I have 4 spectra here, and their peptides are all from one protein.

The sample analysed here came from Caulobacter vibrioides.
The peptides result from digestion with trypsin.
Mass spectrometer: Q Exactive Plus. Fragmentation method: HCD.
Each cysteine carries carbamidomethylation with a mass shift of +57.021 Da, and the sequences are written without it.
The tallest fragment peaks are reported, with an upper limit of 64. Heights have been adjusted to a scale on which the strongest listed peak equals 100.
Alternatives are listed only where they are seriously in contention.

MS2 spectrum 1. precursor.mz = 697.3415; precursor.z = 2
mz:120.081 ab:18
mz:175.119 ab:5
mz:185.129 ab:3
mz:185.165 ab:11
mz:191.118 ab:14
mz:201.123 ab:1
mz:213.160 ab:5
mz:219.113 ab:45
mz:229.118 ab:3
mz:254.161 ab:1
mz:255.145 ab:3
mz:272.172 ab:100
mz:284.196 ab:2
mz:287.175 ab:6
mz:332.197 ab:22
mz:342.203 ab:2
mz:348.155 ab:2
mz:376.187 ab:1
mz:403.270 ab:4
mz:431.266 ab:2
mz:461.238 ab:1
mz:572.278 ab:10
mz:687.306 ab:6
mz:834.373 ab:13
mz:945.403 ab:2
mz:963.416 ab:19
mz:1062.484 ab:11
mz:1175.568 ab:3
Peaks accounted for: 175.119: y(1) +R, 272.172: y(2) +P, 572.278: y(5) +GQD, 687.306: y(6) +D, 834.373: y(7) +F, 963.416: y(8) +E, 1062.484: y(9) +V, 1175.568: y(10) +L, 219.113: b(2) +FA, 332.197: b(3) +L, 431.266: b(4) +V, 254.161: y(2)-H2O, 255.145: y(2)-NH3, 945.403: y(8)-H2O, 191.118: a(2), 403.270: a(4), 185.129: internal-AL, 185.165: internal-LV-CO, 201.123: internal-VE-CO, 213.160: internal-LV, 229.118: internal-VE, 284.196: internal-ALV, 342.203: internal-LVE, 376.187: internal-VEF, 120.081: Imm-F
Peptide: FALVEFDGQDPR
Match probability: 99%

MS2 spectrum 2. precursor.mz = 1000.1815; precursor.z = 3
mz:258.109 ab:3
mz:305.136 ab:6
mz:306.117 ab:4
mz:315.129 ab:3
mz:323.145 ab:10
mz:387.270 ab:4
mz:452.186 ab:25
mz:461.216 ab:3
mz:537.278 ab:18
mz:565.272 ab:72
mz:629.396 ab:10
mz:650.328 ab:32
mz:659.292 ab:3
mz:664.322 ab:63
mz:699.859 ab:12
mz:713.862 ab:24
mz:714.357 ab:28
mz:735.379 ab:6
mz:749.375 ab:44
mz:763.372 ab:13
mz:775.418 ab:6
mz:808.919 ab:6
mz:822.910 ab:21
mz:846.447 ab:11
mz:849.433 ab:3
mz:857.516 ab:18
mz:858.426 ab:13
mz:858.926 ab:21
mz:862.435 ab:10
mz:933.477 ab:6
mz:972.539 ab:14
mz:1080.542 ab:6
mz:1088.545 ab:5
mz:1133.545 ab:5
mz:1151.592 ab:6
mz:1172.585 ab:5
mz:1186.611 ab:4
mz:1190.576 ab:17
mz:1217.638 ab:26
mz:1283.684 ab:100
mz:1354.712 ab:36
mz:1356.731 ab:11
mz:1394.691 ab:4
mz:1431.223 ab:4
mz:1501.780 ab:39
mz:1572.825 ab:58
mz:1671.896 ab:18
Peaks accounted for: 387.270: y(3) +VLR, 629.396: y(5) +IE, 857.516: y(7) +VE, 972.539: y(8) +D, 1283.684: y(11) +PVD, 1354.712: y(12) +A, 1501.780: y(13) +F, 1572.825: y(14) +A, 1671.896: y(15) +V, 933.477: y(17)++ +GH, 1217.638: y(23)++, 1431.223: y(27)++, 323.145: b(3) +HGQ, 452.186: b(4) +E, 565.272: b(5) +I, 775.418: b(7) +PL, 846.447: b(8) +A, 1133.545: b(11) +TEG, 1190.576: b(12) +G, 664.322: b(13)++ +H, 713.862: b(14)++ +V, 749.375: b(15)++ +A, 822.910: b(16)++ +F, 858.426: b(17)++ +A, 305.136: b(3)-H2O, 306.117: b(3)-NH3, 1172.585: b(12)-H2O, 849.433: b(17)-H2O++, 537.278: a(5), 258.109: internal-QE, 315.129: internal-GQE, 714.357: b(14)++ 13C, 858.926: b(17)++ 13C
Peptide: HGQEIPLATEGGHVAFAPVDDVEIEVLR
Match probability: 99%

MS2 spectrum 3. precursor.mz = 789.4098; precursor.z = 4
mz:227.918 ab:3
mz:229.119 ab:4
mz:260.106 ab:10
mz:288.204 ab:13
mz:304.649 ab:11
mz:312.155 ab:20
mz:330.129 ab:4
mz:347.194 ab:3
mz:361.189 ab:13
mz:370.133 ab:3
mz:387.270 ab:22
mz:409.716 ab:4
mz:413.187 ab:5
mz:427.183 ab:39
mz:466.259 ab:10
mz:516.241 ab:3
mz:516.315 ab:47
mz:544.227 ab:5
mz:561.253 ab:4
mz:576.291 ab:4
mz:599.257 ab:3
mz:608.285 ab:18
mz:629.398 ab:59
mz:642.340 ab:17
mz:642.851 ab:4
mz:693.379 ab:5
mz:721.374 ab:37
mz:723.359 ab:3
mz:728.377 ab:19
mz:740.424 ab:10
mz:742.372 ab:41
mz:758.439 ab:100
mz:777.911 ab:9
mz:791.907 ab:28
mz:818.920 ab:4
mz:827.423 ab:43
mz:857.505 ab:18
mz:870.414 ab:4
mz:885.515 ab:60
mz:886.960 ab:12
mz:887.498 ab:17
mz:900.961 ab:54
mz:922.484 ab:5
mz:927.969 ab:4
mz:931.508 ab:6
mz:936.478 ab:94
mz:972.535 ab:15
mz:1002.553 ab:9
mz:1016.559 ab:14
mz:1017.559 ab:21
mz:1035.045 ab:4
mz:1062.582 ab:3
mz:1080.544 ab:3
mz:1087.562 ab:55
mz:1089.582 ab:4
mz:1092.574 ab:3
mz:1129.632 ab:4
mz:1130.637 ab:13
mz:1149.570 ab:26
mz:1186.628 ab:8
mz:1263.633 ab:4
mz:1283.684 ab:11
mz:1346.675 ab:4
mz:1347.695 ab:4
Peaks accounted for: 288.204: y(2) +LR, 387.270: y(3) +V, 516.315: y(4) +E, 629.398: y(5) +I, 758.439: y(6) +E, 857.505: y(7) +V, 972.535: y(8) +D, 1087.562: y(9) +D, 1186.628: y(10) +V, 1283.684: y(11) +P, 642.340: y(11)++, 608.285: b(5), 304.649: b(5)++, 721.374: b(6) +I, 361.189: b(6)++, 409.716: b(7)++ +P, 931.508: b(8) +L, 466.259: b(8)++, 1002.553: b(9) +A, 1346.675: b(13), 742.372: b(14)++ +H, 791.907: b(15)++ +V, 827.423: b(16)++ +A, 900.961: b(17)++ +F, 936.478: b(18)++ +A, 728.377: b(21)+++ +PVD, 1149.570: b(22)++ +D, 1263.633: b(24)++ +VE, 740.424: y(6)-H2O, 777.911: y(14)-H2O++, 818.920: b(16)-NH3++, 927.969: b(18)-NH3++, 693.379: a(6), 229.119: internal-VE, 312.155: internal-PVD, 330.129: internal-VDD, 427.183: internal-PVDD
Peptide: RHGQEIPLATEGGHVAFAPVDDVEIEVLR
Match probability: 99%

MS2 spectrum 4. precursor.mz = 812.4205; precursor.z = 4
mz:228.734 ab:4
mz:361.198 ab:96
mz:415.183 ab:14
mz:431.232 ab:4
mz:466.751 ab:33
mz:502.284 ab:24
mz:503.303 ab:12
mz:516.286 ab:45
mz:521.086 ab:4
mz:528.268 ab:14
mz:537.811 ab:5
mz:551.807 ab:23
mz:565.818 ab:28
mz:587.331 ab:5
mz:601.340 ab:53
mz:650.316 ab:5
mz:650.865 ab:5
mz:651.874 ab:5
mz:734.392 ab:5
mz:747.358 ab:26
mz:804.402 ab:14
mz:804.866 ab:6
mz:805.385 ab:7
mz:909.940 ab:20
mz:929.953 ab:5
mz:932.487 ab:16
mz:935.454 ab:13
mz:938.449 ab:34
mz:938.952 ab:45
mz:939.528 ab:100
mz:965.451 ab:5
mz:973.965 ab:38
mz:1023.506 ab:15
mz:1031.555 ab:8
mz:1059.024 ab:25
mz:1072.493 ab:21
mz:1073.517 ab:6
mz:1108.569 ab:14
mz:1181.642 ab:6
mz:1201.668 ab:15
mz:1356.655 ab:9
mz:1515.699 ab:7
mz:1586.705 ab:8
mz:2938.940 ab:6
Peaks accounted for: 361.198: y(2) +WR, 804.402: y(6), 935.454: y(7) +M, 1072.493: y(8) +H, 650.316: y(10)++ +QV, 1356.655: y(11) +G, 747.358: y(12)++ +H, 804.866: y(13)++ +D, 909.940: y(15)++ +PI, 938.449: y(16)++ +G, 973.965: y(17)++ +A, 1023.506: y(18)++ +V, 1059.024: y(19)++ +A, 1108.569: y(20)++ +V, 431.232: b(8)++, 932.487: b(9) +A, 466.751: b(9)++, 1031.555: b(10) +V, 516.286: b(10)++, 565.818: b(11)++ +V, 1201.668: b(12) +A, 601.340: b(12)++, 650.865: b(13)++ +V, 929.953: y(16)-NH3++, 965.451: y(17)-NH3++, 503.303: b(5)-H2O, 938.952: y(16)++ 13C
Peptide: VGVKHPDQAVVAVAGPIDHGQVHMTNLDWR
Match probability: 99%

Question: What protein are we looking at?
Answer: Glucokinase (glk, B8GXA8).

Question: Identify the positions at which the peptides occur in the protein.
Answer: FALVEFDGQDPR (22-33), VGVKHPDQAVVAVAGPIDHGQVHMTNLDWR (59-88), RHGQEIPLATEGGHVAFAPVDDVEIEVLR (155-183), HGQEIPLATEGGHVAFAPVDDVEIEVLR (156-183).

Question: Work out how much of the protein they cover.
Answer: They account for 71 of the protein's 331 residues (21%).